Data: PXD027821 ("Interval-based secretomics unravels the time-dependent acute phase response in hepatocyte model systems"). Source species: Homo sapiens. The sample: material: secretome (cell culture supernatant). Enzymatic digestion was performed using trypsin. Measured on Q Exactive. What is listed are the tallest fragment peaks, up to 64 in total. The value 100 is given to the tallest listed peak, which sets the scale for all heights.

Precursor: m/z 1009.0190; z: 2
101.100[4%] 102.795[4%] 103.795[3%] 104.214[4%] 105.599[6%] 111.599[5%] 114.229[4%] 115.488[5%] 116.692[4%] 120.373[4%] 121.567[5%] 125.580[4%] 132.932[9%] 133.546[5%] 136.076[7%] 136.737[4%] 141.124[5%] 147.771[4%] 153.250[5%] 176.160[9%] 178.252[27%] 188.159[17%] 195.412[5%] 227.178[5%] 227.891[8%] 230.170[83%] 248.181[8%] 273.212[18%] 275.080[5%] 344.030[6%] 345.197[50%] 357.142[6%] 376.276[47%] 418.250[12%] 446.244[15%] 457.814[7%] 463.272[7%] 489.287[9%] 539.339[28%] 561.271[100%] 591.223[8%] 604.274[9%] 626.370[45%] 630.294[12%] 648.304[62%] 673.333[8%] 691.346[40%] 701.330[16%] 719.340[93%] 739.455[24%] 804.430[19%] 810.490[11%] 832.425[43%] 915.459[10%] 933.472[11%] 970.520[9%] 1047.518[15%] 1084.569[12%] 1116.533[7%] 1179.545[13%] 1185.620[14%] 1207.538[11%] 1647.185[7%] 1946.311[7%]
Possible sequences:
1. (+229.16)-DTDSAITNC(+57.02)ALSYK(+229.16), almost certain, 99%
Formula: C80[13C]8H143N19[15N]2O30S
Error: -0.3 ppm
Explained intensity: 76%
Bonds covered: 13 of 13
Source protein: Tenascin (TNC, P24821)
Species: Homo sapiens
Precursor neutral mass: 2016.023 Da
Order not fixed by the main ion series: none
Annotated peaks:
ion	m/z
imm. Y	136.076
cleaved tag	230.170
internal NC(+57.02)	275.080
b1	345.197
y1	376.276
a2	418.250
b2	446.244
y2	539.339
b3	561.271
y3	626.370
b4-H2O	630.294
b4	648.304
a5	691.346
b5-H2O	701.330
b5	719.340
y4	739.455
a6	804.430
y5	810.490
b6	832.425
b7-H2O	915.459
b7	933.472
y6	970.520
b8	1047.518
y7	1084.569
a9	1179.545
y8	1185.620
b9	1207.538